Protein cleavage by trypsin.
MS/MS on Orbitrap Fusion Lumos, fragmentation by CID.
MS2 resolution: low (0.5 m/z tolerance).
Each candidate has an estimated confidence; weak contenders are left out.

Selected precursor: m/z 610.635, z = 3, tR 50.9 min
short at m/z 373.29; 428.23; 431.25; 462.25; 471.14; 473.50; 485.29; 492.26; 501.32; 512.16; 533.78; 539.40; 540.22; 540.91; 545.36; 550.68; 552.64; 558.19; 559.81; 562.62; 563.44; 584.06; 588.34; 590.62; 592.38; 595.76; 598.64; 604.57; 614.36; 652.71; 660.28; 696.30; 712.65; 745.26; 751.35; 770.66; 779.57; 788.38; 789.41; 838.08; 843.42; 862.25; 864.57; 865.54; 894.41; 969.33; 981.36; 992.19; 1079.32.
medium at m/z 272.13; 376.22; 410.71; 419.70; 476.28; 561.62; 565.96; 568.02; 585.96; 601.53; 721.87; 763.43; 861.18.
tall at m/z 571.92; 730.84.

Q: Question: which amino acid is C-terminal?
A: That is arginine (R).

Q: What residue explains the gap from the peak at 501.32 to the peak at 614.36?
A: Gap of 113.04 observed, consistent with residue mass 113.08 for leucine or isoleucine (L/I).

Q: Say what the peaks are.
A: 272.13 y2, 861.18 y7, 431.25 y7++, 1079.32 y9, 540.22 y9++, 721.87 y12++, 501.32 b3, 614.36 b4, 751.35 b5, 376.22 b5++, 419.70 b6++, 485.29 b7++, 533.78 b8++, 652.71 b10++, 696.30 b11++, 428.23 y4-H3PO4, 763.43 y7-H3PO4, 894.41 y8-H3PO4, 981.36 y9-H3PO4, 559.81 y10-H3PO4++, 410.71 b6-H2O++, 476.28 b7-H2O++, 730.84 b12-H3PO4++, 779.57 b13-H3PO4++, 862.25 y7 isotope

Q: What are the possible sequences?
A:
1) [TMT6plex]-ASLLHSMPTHSS[Phospho]PR (secure, 98%)

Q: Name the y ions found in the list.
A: y2, y7, y9 and y12.

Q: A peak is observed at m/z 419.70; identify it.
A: That's b6++ at m/z 419.70, in other words the first 6 residues (ASLLHS), charge 2+.

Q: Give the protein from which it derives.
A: CLIP-associating protein 2 (CLASP2, O75122), residues 1002 to 1015.